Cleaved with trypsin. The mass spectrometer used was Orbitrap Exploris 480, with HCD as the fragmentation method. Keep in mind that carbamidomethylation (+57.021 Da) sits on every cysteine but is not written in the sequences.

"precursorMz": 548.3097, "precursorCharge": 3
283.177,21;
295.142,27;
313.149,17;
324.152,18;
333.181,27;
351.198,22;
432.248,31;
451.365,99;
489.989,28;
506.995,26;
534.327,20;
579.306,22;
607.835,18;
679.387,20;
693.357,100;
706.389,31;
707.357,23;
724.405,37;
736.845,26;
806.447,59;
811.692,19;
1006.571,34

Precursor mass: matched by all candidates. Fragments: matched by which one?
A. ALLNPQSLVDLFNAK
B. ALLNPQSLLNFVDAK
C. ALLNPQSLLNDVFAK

B.

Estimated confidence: 99%
Annotation:
m/z 693.357: y6
m/z 806.447: y7
m/z 724.405: b7
m/z 1006.571: y9
m/z 432.248: y4
m/z 706.389: b7-H2O
m/z 333.181: y3
m/z 579.306: y5
m/z 607.835: y11-NH3 2+